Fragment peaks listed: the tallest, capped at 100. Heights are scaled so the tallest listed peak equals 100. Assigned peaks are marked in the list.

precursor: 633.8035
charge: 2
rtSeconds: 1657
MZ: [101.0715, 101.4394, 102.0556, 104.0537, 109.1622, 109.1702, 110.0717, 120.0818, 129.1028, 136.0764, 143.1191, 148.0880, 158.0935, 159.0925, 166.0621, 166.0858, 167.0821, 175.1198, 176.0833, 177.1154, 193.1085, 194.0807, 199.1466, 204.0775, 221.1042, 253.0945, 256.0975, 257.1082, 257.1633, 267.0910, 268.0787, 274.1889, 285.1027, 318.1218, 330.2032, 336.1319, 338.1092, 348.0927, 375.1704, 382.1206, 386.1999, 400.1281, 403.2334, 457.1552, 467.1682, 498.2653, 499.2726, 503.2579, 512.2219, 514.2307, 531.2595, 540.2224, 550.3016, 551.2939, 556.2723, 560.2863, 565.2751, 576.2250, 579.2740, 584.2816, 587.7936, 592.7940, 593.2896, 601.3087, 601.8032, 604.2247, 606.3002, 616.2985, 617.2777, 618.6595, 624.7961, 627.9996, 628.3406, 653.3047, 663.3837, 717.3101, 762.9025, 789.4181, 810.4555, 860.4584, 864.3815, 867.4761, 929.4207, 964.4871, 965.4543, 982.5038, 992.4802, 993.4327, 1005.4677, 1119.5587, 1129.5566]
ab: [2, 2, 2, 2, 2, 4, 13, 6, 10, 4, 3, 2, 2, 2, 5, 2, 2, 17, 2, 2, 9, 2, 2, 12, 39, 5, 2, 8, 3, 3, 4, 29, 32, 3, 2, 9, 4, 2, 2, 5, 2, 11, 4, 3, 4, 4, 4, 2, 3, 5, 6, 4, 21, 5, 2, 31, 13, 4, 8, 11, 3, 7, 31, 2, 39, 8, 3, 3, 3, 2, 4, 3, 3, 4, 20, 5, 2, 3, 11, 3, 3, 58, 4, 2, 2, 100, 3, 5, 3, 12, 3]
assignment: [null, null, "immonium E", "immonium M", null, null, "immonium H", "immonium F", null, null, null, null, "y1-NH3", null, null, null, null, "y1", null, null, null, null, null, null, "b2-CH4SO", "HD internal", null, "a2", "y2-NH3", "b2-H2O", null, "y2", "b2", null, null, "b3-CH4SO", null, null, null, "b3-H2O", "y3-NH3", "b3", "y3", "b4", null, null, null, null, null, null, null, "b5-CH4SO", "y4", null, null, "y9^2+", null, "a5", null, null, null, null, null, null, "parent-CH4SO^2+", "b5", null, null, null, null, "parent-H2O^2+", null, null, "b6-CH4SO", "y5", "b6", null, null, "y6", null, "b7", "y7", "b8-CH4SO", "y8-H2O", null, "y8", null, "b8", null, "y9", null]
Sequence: M[Oxidation]HDGFLFEVR (about even, 50%); or M[Oxidation]HDGFIFEVR (about even, 50%)
Leucine and isoleucine cannot be told apart here.

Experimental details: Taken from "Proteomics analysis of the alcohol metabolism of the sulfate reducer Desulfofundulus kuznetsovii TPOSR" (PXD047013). Organism of origin: Desulfofundulus sp. TPOSR. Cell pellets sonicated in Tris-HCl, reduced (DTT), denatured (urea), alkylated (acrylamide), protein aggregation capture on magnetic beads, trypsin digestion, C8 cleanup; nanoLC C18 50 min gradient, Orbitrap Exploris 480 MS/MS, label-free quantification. Recorded for this sample: strain: TPOSR (DSM 110707); genome: GCF_011393055.1; material: cells; time: mid-exponential phase. Proteins were subjected to digestion with trypsin. Instrument used: Orbitrap Exploris 480. Fragmentation used: HCD.